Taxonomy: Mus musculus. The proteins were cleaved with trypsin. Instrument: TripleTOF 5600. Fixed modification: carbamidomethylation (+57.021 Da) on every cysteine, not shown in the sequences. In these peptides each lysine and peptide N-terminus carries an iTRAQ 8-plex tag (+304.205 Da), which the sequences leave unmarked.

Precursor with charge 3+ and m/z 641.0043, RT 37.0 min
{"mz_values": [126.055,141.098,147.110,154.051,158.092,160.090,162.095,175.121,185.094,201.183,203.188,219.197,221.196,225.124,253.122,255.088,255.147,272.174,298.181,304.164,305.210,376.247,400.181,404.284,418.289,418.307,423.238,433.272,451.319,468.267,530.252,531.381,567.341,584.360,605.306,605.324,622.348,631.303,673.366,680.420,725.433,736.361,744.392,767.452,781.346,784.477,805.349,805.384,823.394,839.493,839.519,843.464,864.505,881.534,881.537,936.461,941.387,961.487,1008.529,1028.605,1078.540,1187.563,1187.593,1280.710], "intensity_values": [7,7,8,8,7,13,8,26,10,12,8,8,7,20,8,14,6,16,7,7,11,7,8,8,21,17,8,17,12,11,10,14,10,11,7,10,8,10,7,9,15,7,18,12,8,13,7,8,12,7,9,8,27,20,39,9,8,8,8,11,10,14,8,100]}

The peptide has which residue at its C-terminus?
The residue is arginine (R).

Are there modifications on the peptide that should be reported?
Negative.

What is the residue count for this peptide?
The peptide has 15 residues.

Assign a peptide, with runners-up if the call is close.
QGDMSLAAVLTPEER
ID confidence: 99%

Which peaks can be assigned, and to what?
y1 (175.121) | y2 (304.164) | y4 (530.252) | y5 (631.303) | y6 (744.392) | y7 (843.464) | b1 (433.272) | b3 (605.324) | b4 (736.361) | b5 (823.394) | b6 (936.461) | b8 (1078.540) | y1-NH3 (158.092) | b5-H2O (805.384)